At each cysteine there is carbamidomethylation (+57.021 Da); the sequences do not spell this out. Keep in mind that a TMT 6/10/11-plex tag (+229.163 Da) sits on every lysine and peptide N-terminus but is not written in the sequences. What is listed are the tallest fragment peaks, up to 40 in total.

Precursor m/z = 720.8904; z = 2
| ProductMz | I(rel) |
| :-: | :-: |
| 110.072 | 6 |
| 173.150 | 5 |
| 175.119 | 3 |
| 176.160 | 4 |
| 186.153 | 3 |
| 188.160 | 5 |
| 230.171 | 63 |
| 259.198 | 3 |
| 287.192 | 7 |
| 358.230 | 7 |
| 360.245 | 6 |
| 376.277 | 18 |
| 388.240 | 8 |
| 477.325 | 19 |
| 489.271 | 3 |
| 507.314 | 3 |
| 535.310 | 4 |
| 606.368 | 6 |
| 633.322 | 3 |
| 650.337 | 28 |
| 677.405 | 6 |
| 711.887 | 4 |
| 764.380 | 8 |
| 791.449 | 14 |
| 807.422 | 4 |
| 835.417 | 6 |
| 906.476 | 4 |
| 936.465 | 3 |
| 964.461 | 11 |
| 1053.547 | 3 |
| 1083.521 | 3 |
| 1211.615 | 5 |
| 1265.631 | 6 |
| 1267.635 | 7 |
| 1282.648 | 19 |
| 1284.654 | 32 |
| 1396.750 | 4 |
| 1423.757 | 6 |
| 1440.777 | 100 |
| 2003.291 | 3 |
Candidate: GTFDNAETK
Estimated confidence: 0.99
Modified residues: only the fixed ones | Chemical formula: C57[13C]8H103N13[15N]2O21 | Calculated mass: 1439.7662 Da | Intensity explained: 73% | Backbone bonds with an ion: 8 of 8 | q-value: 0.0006 | Source protein: Cytoplasmic dynein 1 heavy chain 1 (DYNC1H1, Q14204) | Position in protein: 1091-1099 | Measured neutral mass: 1439.766 Da | Order taken from the database: none
Ions assigned: 1440.777 (precursor); 230.171 (whole tag); 650.337 (b4); 477.325 (y2); 376.277 (y1); 791.449 (y5); 964.461 (b7); 764.380 (b5); 388.240 (b2); 287.192 (b1); 606.368 (y3); 835.417 (b6); 677.405 (y4); 360.245 (a2); 535.310 (b3); 906.476 (y6); 807.422 (a6); 711.887 (precursor-H2O++); 936.465 (a7); 507.314 (a3); 259.198 (a1); 1053.547 (y7)

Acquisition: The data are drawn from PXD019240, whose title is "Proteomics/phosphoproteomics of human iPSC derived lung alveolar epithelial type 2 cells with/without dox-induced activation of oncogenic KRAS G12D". Derived from Homo sapiens. Sample conditions: strain: iPSC line with NKX2-1 GFP and SFTPC tdTomato reporters; material: iPSC-derived alveolar epithelial type 2 cells; genotype: doxycycline-inducible KRAS G12D in AAVS1; extract: whole proteome; tmt mix: doxycycline vs vehicle. Digested with trypsin. The mass spectrometer was Q Exactive HF-X. Fragment peaks have been charge-reduced to 1+ wherever their charge could be determined.